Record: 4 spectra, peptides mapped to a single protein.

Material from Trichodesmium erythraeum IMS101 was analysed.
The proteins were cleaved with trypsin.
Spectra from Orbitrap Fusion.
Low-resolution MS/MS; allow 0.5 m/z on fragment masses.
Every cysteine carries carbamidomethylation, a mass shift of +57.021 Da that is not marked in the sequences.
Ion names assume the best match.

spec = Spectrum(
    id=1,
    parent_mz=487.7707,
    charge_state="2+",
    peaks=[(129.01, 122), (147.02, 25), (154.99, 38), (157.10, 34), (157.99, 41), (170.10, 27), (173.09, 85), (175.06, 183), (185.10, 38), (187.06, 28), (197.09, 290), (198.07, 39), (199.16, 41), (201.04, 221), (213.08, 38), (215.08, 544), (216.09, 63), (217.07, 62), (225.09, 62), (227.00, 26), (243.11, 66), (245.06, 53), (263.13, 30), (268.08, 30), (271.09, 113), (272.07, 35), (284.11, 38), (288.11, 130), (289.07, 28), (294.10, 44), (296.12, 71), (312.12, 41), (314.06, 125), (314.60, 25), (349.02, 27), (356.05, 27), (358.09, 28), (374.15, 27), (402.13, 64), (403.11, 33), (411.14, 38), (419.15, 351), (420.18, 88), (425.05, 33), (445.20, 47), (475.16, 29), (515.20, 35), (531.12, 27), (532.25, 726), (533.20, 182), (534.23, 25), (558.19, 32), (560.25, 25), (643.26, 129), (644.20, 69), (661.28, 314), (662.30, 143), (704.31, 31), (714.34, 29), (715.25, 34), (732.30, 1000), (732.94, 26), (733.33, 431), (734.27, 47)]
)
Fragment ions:
* 175.06 = y1 +R
* 288.11 = y2 +L
* 419.15 = y3 +M
* 532.25 = y4 +I
* 661.28 = y5 +E
* 732.30 = y6 +A
* 243.11 = b2 +EI
* 314.06 = b3 +A
* 157.99 = y1-NH3
* 271.09 = y2-NH3
* 402.13 = y3-NH3
* 515.20 = y4-NH3
* 643.26 = y5-H2O
* 714.34 = y6-H2O
* 715.25 = y6-NH3
* 225.09 = b2-H2O
* 296.12 = b3-H2O
* 425.05 = b4-H2O
* 215.08 = a2
* 420.18 = y3 M+1
* 533.20 = y4 M+1
* 662.30 = y5 M+1
Interpretation: EIAEIMLR (confident, 99%)

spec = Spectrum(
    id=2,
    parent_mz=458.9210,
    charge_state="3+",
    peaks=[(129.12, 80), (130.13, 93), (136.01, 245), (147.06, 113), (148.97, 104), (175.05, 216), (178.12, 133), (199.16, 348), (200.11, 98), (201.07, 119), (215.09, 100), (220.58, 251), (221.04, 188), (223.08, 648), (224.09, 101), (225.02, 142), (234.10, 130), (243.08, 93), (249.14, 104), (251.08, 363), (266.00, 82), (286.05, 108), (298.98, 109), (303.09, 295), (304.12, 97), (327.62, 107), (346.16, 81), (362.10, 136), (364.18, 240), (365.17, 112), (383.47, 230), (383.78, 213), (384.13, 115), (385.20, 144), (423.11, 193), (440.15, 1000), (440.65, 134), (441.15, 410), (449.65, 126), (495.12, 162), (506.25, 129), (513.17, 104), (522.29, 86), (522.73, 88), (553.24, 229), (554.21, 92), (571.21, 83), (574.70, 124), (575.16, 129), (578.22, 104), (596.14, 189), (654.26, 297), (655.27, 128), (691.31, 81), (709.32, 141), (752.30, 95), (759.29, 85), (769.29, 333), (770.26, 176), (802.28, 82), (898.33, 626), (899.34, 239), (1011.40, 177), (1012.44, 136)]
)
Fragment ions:
* 175.05 = y1 +R
* 303.09 = y2 +Q
* 440.15 = y3 +H
* 220.58 = y3²⁺
* 553.24 = y4 +L
* 654.26 = y5 +T
* 327.62 = y5²⁺
* 769.29 = y6 +D
* 385.20 = y6²⁺
* 898.33 = y7 +E
* 449.65 = y7²⁺
* 1011.40 = y8 +I
* 506.25 = y8²⁺
* 574.70 = y9²⁺ +H
* 364.18 = b3 +LLH
* 286.05 = y2-NH3
* 423.11 = y3-NH3
* 752.30 = y6-NH3
* 346.16 = b3-H2O
* 199.16 = a2
* 554.21 = y4 M+1
* 655.27 = y5 M+1
* 770.26 = y6 M+1
* 899.34 = y7 M+1
* 1012.44 = y8 M+1
Interpretation: LLHIEDTLHQR (confident, 99%)

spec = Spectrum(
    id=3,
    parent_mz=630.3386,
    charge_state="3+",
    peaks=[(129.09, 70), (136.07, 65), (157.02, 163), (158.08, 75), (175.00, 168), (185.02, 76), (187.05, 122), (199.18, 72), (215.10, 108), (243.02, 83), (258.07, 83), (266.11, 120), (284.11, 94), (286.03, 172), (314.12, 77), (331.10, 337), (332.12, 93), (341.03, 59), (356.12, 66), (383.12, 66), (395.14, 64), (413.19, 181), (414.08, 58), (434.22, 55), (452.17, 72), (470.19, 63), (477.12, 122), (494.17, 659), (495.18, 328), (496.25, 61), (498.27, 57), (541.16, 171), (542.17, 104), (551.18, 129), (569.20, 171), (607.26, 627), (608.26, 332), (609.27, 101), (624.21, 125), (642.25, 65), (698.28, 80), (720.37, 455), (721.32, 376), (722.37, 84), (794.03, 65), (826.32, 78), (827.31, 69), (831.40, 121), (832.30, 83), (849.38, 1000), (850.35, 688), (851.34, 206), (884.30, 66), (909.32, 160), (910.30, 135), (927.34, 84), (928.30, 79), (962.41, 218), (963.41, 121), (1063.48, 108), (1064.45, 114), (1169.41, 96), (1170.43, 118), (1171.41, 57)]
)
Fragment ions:
* 175.00 = y1 +R
* 331.10 = y3 +GV
* 494.17 = y4 +Y
* 607.26 = y5 +L
* 720.37 = y6 +I
* 849.38 = y7 +E
* 962.41 = y8 +I
* 1063.48 = y9 +T
* 157.02 = b2 +VG
* 286.03 = b3 +E
* 383.12 = b4 +P
* 470.19 = b5 +S
* 569.20 = b6 +V
* 698.28 = b7 +E
* 826.32 = b8 +Q
* 927.34 = b9 +T
* 1169.41 = b11 +IE
* 642.25 = b12²⁺ +I
* 314.12 = y3-NH3
* 477.12 = y4-NH3
* 831.40 = y7-H2O
* 452.17 = b5-H2O
* 551.18 = b6-H2O
* 909.32 = b9-H2O
* 129.09 = a2
* 258.07 = a3
* 541.16 = a6
* 624.21 = precursor-H2O³⁺
* 136.07 = imm Y
* 608.26 = y5 M+1
* 832.30 = y7-H2O M+1
* 850.35 = y7 M+1
* 963.41 = y8 M+1
Interpretation: VGEPSVEQTIEILYGVR (confident, 99%)

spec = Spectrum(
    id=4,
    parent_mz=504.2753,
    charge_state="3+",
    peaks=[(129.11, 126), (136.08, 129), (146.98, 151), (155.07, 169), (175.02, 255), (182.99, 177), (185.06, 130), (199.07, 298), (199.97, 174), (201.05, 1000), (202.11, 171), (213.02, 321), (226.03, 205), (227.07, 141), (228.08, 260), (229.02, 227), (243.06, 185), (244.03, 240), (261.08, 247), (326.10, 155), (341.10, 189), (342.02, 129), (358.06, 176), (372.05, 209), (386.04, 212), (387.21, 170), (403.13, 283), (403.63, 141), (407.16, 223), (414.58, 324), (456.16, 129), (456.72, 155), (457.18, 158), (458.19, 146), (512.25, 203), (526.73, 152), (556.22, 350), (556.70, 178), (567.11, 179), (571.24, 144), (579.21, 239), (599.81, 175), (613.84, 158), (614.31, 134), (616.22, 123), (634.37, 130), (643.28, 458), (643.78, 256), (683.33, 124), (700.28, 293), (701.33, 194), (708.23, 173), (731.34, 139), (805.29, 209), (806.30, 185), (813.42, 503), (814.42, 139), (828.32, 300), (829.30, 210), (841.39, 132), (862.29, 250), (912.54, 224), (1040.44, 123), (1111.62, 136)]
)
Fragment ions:
* 146.98 = y1 +K
* 261.08 = y2 +N
* 616.22 = y5 +ILE
* 731.34 = y6 +D
* 828.32 = y7 +P
* 414.58 = y7²⁺
* 643.28 = y11²⁺
* 341.10 = b3 +IIN
* 683.33 = b6 +QDV
* 129.11 = y1-H2O
* 556.22 = a5
Interpretation: IINQDVPDILENK (confident, 99%)

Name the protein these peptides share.
ATPase AAA-2 (Tery_3380, Q10Z43).

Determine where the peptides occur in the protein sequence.
IINQDVPDILENK (225-237), VGEPSVEQTIEILYGVR (339-355), LLHIEDTLHQR (499-509), EIAEIMLR (724-731).

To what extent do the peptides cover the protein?
covered=49; length=825 residues; coverage=6%